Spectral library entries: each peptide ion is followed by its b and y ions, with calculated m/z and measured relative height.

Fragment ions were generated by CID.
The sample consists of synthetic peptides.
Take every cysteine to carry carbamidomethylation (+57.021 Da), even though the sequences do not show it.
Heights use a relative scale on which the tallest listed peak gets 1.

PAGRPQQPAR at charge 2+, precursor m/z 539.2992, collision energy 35
m/z=169.10 | rel=0.07 | ion=b2
m/z=175.12 | rel=0.11 | ion=y1
m/z=226.12 | rel=0.05 | ion=b3
m/z=246.16 | rel=0.03 | ion=y2
m/z=343.21 | rel=0.07 | ion=y3
m/z=368.20 | rel=0.15 | ion=b7++
m/z=382.22 | rel=0.31 | ion=b4
m/z=416.72 | rel=0.04 | ion=b8++
m/z=426.74 | rel=0.10 | ion=y7++
m/z=455.25 | rel=0.10 | ion=y8++
m/z=471.27 | rel=0.02 | ion=y4
m/z=479.27 | rel=0.08 | ion=b5
m/z=490.77 | rel=0.03 | ion=y9++
m/z=607.33 | rel=0.07 | ion=b6
m/z=696.38 | rel=1.00 | ion=y6
m/z=735.39 | rel=0.36 | ion=b7
m/z=832.44 | rel=0.04 | ion=b8
m/z=903.48 | rel=0.43 | ion=b9

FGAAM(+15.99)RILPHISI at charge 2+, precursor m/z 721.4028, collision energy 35
m/z=205.10 | rel=0.01 | ion=b2
m/z=219.13 | rel=0.01 | ion=y2
m/z=276.13 | rel=0.01 | ion=b3
m/z=332.22 | rel=0.01 | ion=y3
m/z=347.17 | rel=0.01 | ion=b4
m/z=438.74 | rel=0.01 | ion=b8++
m/z=469.28 | rel=0.03 | ion=y4
m/z=474.80 | rel=0.01 | ion=y8++
m/z=487.27 | rel=0.02 | ion=b9++
m/z=494.21 | rel=0.01 | ion=b5
m/z=548.32 | rel=0.04 | ion=y9++
m/z=555.80 | rel=0.52 | ion=b10++
m/z=566.33 | rel=0.62 | ion=y5
m/z=583.84 | rel=0.02 | ion=y10++
m/z=612.34 | rel=0.99 | ion=b11++
m/z=619.36 | rel=0.02 | ion=y11++
m/z=647.87 | rel=0.02 | ion=y12++
m/z=650.31 | rel=0.02 | ion=b6
m/z=655.86 | rel=0.45 | ion=b12++
m/z=679.41 | rel=0.04 | ion=y6
m/z=763.39 | rel=0.06 | ion=b7
m/z=792.50 | rel=0.01 | ion=y7
m/z=876.48 | rel=1.00 | ion=b8
m/z=948.60 | rel=0.01 | ion=y8
m/z=973.53 | rel=0.03 | ion=b9
m/z=1095.63 | rel=0.01 | ion=y9
m/z=1110.59 | rel=0.07 | ion=b10
m/z=1166.67 | rel=0.01 | ion=y10
m/z=1223.67 | rel=0.01 | ion=b11
m/z=1237.71 | rel=0.01 | ion=y11

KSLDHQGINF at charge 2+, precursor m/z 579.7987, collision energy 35
m/z=166.09 | rel=0.03 | ion=y1
m/z=216.13 | rel=0.01 | ion=b2
m/z=280.13 | rel=0.13 | ion=y2
m/z=291.16 | rel=0.01 | ion=b5++
m/z=329.22 | rel=0.05 | ion=b3
m/z=355.19 | rel=0.01 | ion=b6++
m/z=358.18 | rel=0.02 | ion=y6++
m/z=383.70 | rel=0.03 | ion=b7++
m/z=393.21 | rel=0.04 | ion=y3
m/z=440.24 | rel=0.11 | ion=b8++
m/z=444.25 | rel=0.09 | ion=b4
m/z=450.23 | rel=0.06 | ion=y4
m/z=472.24 | rel=0.04 | ion=y8++
m/z=497.26 | rel=1.00 | ion=b9++
m/z=515.75 | rel=0.09 | ion=y9++
m/z=709.36 | rel=0.12 | ion=b6
m/z=715.35 | rel=0.11 | ion=y6
m/z=766.38 | rel=0.04 | ion=b7
m/z=830.38 | rel=0.04 | ion=y7
m/z=879.47 | rel=0.30 | ion=b8
m/z=943.46 | rel=0.01 | ion=y8
m/z=993.51 | rel=0.06 | ion=b9
m/z=1030.50 | rel=0.11 | ion=y9

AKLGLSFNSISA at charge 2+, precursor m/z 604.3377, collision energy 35
m/z=177.09 | rel=0.05 | ion=y2
m/z=200.14 | rel=0.04 | ion=b2
m/z=290.17 | rel=0.01 | ion=y3
m/z=313.22 | rel=0.02 | ion=b3
m/z=359.22 | rel=0.01 | ion=b7++
m/z=370.24 | rel=0.02 | ion=b4
m/z=377.20 | rel=0.01 | ion=y4
m/z=416.24 | rel=0.01 | ion=b8++
m/z=459.76 | rel=0.01 | ion=b9++
m/z=483.33 | rel=0.06 | ion=b5
m/z=491.25 | rel=0.05 | ion=y5
m/z=516.30 | rel=0.07 | ion=b10++
m/z=559.81 | rel=1.00 | ion=b11++
m/z=568.82 | rel=0.06 | ion=y11++
m/z=570.36 | rel=0.06 | ion=b6
m/z=638.31 | rel=0.03 | ion=y6
m/z=717.43 | rel=0.13 | ion=b7
m/z=725.35 | rel=0.03 | ion=y7
m/z=831.47 | rel=0.05 | ion=b8
m/z=838.43 | rel=0.02 | ion=y8
m/z=895.45 | rel=0.03 | ion=y9
m/z=918.50 | rel=0.06 | ion=b9
m/z=1008.54 | rel=0.10 | ion=y10
m/z=1031.59 | rel=0.36 | ion=b10
m/z=1118.62 | rel=0.01 | ion=b11
m/z=1136.63 | rel=0.01 | ion=y11

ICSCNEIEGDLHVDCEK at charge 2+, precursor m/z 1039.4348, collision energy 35
m/z=361.15 | rel=0.01 | ion=b3
m/z=436.19 | rel=0.41 | ion=y3
m/z=508.23 | rel=0.02 | ion=y8++
m/z=521.18 | rel=0.03 | ion=b4
m/z=536.74 | rel=0.02 | ion=y9++
m/z=551.21 | rel=0.64 | ion=y4
m/z=601.26 | rel=0.04 | ion=y10++
m/z=635.23 | rel=0.08 | ion=b5
m/z=650.28 | rel=0.47 | ion=y5
m/z=722.32 | rel=0.06 | ion=y12++
m/z=764.27 | rel=0.34 | ion=b6
m/z=764.33 | rel=0.34 | ion=b13++
m/z=779.35 | rel=0.10 | ion=y13++
m/z=787.34 | rel=0.76 | ion=y6
m/z=859.36 | rel=0.20 | ion=y14++
m/z=877.35 | rel=0.20 | ion=b7
m/z=900.42 | rel=1.00 | ion=y7
m/z=902.88 | rel=0.61 | ion=y15++
m/z=982.89 | rel=0.27 | ion=y16++
m/z=1006.40 | rel=0.26 | ion=b8
m/z=1015.45 | rel=0.18 | ion=y8
m/z=1063.42 | rel=0.06 | ion=b9
m/z=1072.47 | rel=0.98 | ion=y9
m/z=1178.45 | rel=0.25 | ion=b10
m/z=1201.52 | rel=0.84 | ion=y10
m/z=1291.53 | rel=0.09 | ion=b11
m/z=1314.60 | rel=0.50 | ion=y11
m/z=1428.59 | rel=0.39 | ion=b12
m/z=1443.64 | rel=0.16 | ion=y12
m/z=1527.66 | rel=0.42 | ion=b13
m/z=1557.68 | rel=0.10 | ion=y13
m/z=1642.68 | rel=0.16 | ion=b14
m/z=1717.72 | rel=0.08 | ion=y14
m/z=1802.71 | rel=0.04 | ion=b15
m/z=1804.75 | rel=0.10 | ion=y15
m/z=1931.76 | rel=0.01 | ion=b16

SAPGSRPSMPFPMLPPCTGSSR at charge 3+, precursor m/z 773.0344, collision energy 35
m/z=254.13 | rel=0.01 | ion=y5++
m/z=256.13 | rel=0.01 | ion=b3
m/z=262.15 | rel=0.01 | ion=y2
m/z=278.65 | rel=0.01 | ion=b6++
m/z=313.15 | rel=0.01 | ion=b4
m/z=327.17 | rel=0.01 | ion=b7++
m/z=334.15 | rel=0.01 | ion=y6++
m/z=349.18 | rel=0.01 | ion=y3
m/z=370.69 | rel=0.01 | ion=b8++
m/z=382.67 | rel=0.01 | ion=y7++
m/z=400.18 | rel=0.01 | ion=b5
m/z=406.20 | rel=0.01 | ion=y4
m/z=431.20 | rel=0.18 | ion=y8++
m/z=436.21 | rel=0.01 | ion=b9++
m/z=484.73 | rel=0.01 | ion=b10++
m/z=487.74 | rel=0.03 | ion=y9++
m/z=507.25 | rel=0.01 | ion=y5
m/z=553.26 | rel=0.01 | ion=y10++
m/z=556.28 | rel=0.02 | ion=b6
m/z=558.27 | rel=0.04 | ion=b11++
m/z=601.79 | rel=0.27 | ion=y11++
m/z=606.80 | rel=0.04 | ion=b12++
m/z=653.34 | rel=0.01 | ion=b7
m/z=667.28 | rel=0.03 | ion=y6
m/z=672.32 | rel=0.07 | ion=b13++
m/z=675.32 | rel=0.01 | ion=y12++
m/z=723.85 | rel=0.06 | ion=y13++
m/z=728.86 | rel=1.00 | ion=b14++
m/z=740.37 | rel=0.02 | ion=b8
m/z=764.34 | rel=0.12 | ion=y7
m/z=789.37 | rel=0.01 | ion=y14++
m/z=832.88 | rel=0.01 | ion=y15++
m/z=861.39 | rel=0.69 | ion=y8
m/z=871.41 | rel=0.03 | ion=b9
m/z=881.41 | rel=0.03 | ion=y16++
m/z=905.93 | rel=0.01 | ion=b17++
m/z=956.45 | rel=0.02 | ion=b18++
m/z=959.46 | rel=0.01 | ion=y17++
m/z=968.46 | rel=0.01 | ion=b10
m/z=974.47 | rel=0.04 | ion=y9
m/z=1002.98 | rel=0.01 | ion=y18++
m/z=1028.48 | rel=0.01 | ion=b20++
m/z=1031.49 | rel=0.02 | ion=y19++
m/z=1080.01 | rel=0.06 | ion=y20++
m/z=1105.51 | rel=0.01 | ion=y10
m/z=1115.53 | rel=0.13 | ion=b11
m/z=1115.53 | rel=0.13 | ion=y21++
m/z=1202.57 | rel=0.04 | ion=y11
m/z=1212.58 | rel=0.01 | ion=b12
m/z=1343.62 | rel=0.02 | ion=b13
m/z=1349.63 | rel=0.01 | ion=y12
m/z=1446.69 | rel=0.01 | ion=y13
m/z=1456.71 | rel=0.06 | ion=b14

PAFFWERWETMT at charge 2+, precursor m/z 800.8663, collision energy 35
m/z=251.11 | rel=0.03 | ion=y2
m/z=316.17 | rel=0.08 | ion=b3
m/z=352.15 | rel=0.04 | ion=y3
m/z=412.19 | rel=0.01 | ion=y6++
m/z=463.23 | rel=0.06 | ion=b4
m/z=467.73 | rel=0.01 | ion=b7++
m/z=481.20 | rel=0.02 | ion=y4
m/z=560.77 | rel=0.03 | ion=b8++
m/z=569.75 | rel=0.01 | ion=y8++
m/z=625.29 | rel=0.13 | ion=b9++
m/z=643.29 | rel=0.01 | ion=y9++
m/z=649.31 | rel=0.08 | ion=b5
m/z=667.28 | rel=0.66 | ion=y5
m/z=675.82 | rel=1.00 | ion=b10++
m/z=716.82 | rel=0.01 | ion=y10++
m/z=741.34 | rel=0.39 | ion=b11++
m/z=752.34 | rel=0.01 | ion=y11++
m/z=778.36 | rel=0.11 | ion=b6
m/z=823.38 | rel=0.10 | ion=y6
m/z=934.46 | rel=0.14 | ion=b7
m/z=952.42 | rel=0.15 | ion=y7
m/z=1120.54 | rel=0.13 | ion=b8
m/z=1138.50 | rel=0.17 | ion=y8
m/z=1249.58 | rel=0.36 | ion=b9
m/z=1285.57 | rel=0.10 | ion=y9
m/z=1350.63 | rel=0.20 | ion=b10
m/z=1432.64 | rel=0.08 | ion=y10
m/z=1481.67 | rel=0.01 | ion=b11
m/z=1503.67 | rel=0.01 | ion=y11

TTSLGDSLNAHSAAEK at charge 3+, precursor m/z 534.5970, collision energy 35
m/z=203.10 | rel=0.07 | ion=b2
m/z=253.13 | rel=0.01 | ion=y5++
m/z=276.16 | rel=0.04 | ion=y2
m/z=290.13 | rel=0.01 | ion=b3
m/z=321.66 | rel=0.01 | ion=y6++
m/z=347.19 | rel=0.01 | ion=y3
m/z=357.18 | rel=0.02 | ion=y7++
m/z=403.22 | rel=0.04 | ion=b4
m/z=414.20 | rel=0.02 | ion=y8++
m/z=418.23 | rel=0.01 | ion=y4
m/z=460.24 | rel=0.04 | ion=b5
m/z=505.26 | rel=0.03 | ion=y5
m/z=514.26 | rel=0.90 | ion=y10++
m/z=549.26 | rel=0.01 | ion=b11++
m/z=571.78 | rel=0.03 | ion=y11++
m/z=575.27 | rel=0.02 | ion=b6
m/z=592.78 | rel=0.01 | ion=b12++
m/z=600.29 | rel=0.39 | ion=y12++
m/z=628.30 | rel=0.01 | ion=b13++
m/z=642.32 | rel=0.03 | ion=y6
m/z=656.83 | rel=0.14 | ion=y13++
m/z=662.30 | rel=0.01 | ion=b7
m/z=700.34 | rel=1.00 | ion=y14++
m/z=713.36 | rel=0.02 | ion=y7
m/z=728.34 | rel=0.06 | ion=b15++
m/z=775.38 | rel=0.01 | ion=b8
m/z=827.40 | rel=0.01 | ion=y8
m/z=889.43 | rel=0.01 | ion=b9
m/z=940.48 | rel=0.02 | ion=y9
m/z=960.46 | rel=0.01 | ion=b10
m/z=1027.52 | rel=0.01 | ion=y10
m/z=1199.57 | rel=0.01 | ion=y12
m/z=1255.59 | rel=0.01 | ion=b13

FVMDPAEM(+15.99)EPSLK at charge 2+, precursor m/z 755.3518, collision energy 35
m/z=247.14 | rel=0.13 | ion=b2
m/z=260.20 | rel=0.01 | ion=y2
m/z=347.23 | rel=0.01 | ion=y3
m/z=378.18 | rel=0.03 | ion=b3
m/z=444.28 | rel=0.13 | ion=y4
m/z=460.72 | rel=0.01 | ion=y8++
m/z=493.21 | rel=0.29 | ion=b4
m/z=509.25 | rel=0.34 | ion=y9++
m/z=566.76 | rel=0.06 | ion=y10++
m/z=573.32 | rel=0.04 | ion=y5
m/z=590.26 | rel=0.03 | ion=b5
m/z=632.28 | rel=0.48 | ion=y11++
m/z=661.30 | rel=0.03 | ion=b6
m/z=681.82 | rel=0.03 | ion=y12++
m/z=720.36 | rel=0.08 | ion=y6
m/z=790.34 | rel=0.05 | ion=b7
m/z=849.40 | rel=0.07 | ion=y7
m/z=920.44 | rel=0.04 | ion=y8
m/z=937.38 | rel=0.05 | ion=b8
m/z=1017.49 | rel=1.00 | ion=y9
m/z=1066.42 | rel=0.13 | ion=b9
m/z=1132.52 | rel=0.39 | ion=y10
m/z=1163.47 | rel=0.01 | ion=b10
m/z=1250.51 | rel=0.01 | ion=b11
m/z=1263.56 | rel=0.27 | ion=y11
m/z=1362.63 | rel=0.01 | ion=y12
m/z=1363.59 | rel=0.05 | ion=b12

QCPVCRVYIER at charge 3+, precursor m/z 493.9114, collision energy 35
m/z=152.58 | rel=0.01 | ion=y2++
m/z=175.12 | rel=0.02 | ion=y1
m/z=209.13 | rel=0.01 | ion=y3++
m/z=289.10 | rel=0.04 | ion=b2
m/z=290.66 | rel=0.01 | ion=y4++
m/z=304.16 | rel=0.01 | ion=y2
m/z=340.19 | rel=0.01 | ion=y5++
m/z=386.15 | rel=0.01 | ion=b3
m/z=401.18 | rel=0.02 | ion=b6++
m/z=417.25 | rel=0.04 | ion=y3
m/z=450.71 | rel=0.05 | ion=b7++
m/z=485.22 | rel=0.24 | ion=b4
m/z=498.26 | rel=0.05 | ion=y7++
m/z=532.24 | rel=0.01 | ion=b8++
m/z=547.79 | rel=0.03 | ion=y8++
m/z=580.31 | rel=0.08 | ion=y4
m/z=596.32 | rel=1.00 | ion=y9++
m/z=645.25 | rel=0.03 | ion=b5
m/z=653.31 | rel=0.01 | ion=b10++
m/z=676.33 | rel=0.04 | ion=y10++
m/z=679.38 | rel=0.02 | ion=y5
m/z=801.35 | rel=0.01 | ion=b6
m/z=835.48 | rel=0.01 | ion=y6
m/z=900.42 | rel=0.01 | ion=b7
m/z=1094.58 | rel=0.01 | ion=y8
m/z=1176.57 | rel=0.01 | ion=b9